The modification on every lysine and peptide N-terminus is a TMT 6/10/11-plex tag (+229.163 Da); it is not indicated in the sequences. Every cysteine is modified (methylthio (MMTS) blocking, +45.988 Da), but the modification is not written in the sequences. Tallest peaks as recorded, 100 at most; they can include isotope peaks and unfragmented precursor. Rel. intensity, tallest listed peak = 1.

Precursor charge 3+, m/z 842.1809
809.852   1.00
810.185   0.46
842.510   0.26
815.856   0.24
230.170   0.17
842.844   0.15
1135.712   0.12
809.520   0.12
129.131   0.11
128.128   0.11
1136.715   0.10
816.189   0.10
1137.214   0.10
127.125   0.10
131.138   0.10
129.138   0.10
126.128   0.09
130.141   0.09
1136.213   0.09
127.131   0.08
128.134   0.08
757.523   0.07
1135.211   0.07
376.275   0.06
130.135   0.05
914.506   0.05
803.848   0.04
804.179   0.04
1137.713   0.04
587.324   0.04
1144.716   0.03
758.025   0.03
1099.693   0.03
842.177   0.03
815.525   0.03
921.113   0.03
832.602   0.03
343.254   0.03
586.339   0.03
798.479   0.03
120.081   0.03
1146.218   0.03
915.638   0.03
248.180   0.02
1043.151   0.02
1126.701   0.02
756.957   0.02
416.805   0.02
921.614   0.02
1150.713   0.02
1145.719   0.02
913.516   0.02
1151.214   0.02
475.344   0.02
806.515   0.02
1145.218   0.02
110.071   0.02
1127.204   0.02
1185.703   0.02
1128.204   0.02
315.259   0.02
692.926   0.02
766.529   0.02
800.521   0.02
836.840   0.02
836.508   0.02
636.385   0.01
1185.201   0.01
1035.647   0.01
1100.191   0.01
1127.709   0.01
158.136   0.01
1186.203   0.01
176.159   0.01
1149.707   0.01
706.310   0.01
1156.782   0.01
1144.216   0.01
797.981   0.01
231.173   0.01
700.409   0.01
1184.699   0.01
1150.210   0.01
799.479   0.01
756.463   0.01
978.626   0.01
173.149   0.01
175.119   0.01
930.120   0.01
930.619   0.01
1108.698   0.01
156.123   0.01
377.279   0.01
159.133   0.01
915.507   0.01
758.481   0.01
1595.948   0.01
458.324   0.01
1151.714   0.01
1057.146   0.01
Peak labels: 376.275 y1 +K, 475.344 y2 +V, 832.602 y3 +K, 416.805 y3++, 806.515 y7++, 343.254 b1 +L, 586.339 b3 +QD, 913.516 b6 +LVD, 756.463 b9++ +KLQ, 915.638 y4-H3PO4, 1156.782 y6-H3PO4, 757.523 y7-H3PO4++, 921.113 y10-H3PO4++, 978.626 y11-H3PO4++, 797.981 b10-H3PO4++, 315.259 a1, 809.520 precursor-H3PO4+++, 836.508 precursor-NH3+++, 842.177 precursor+++, 230.170 tag ion, 126.128 reporter ion, 127.125 reporter ion, 127.131 reporter ion, 128.128 reporter ion, 128.134 reporter ion, 129.131 reporter ion, 129.138 reporter ion, 130.135 reporter ion, 130.141 reporter ion, 131.138 reporter ion, 231.173 tag ion iso1, 377.279 y1 iso1, 758.025 y7-H3PO4++ iso1, 836.840 precursor-NH3+++ iso1, 921.614 y10-H3PO4++ iso1
Interpretation: LQDLVDKLQT[+79.9663]KVK 0.99
PTMs: phosphorylation on T10
Calculated monoisotopic mass: 2523.5213 Da
Precursor error: -0.2 ppm
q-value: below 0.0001
Protein: Myosin-4 (Myh4, Q5SX39)
Precursor neutral mass: 2523.521 Da
Residues the ladder does not order: Q2-D3, L4-D6, K7-Q9

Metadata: The material is from Mus musculus. The sample: strain: C57BL/6J; material: quadriceps muscle; extract: TiO2 phosphopeptide enrichment (acetyl-lysine flow-through); sex: female; mixed groups: young, aged, aged + Corylin, pooled reference. Proteolysis was carried out with trypsin. The mass spectrometer was Orbitrap Fusion Lumos.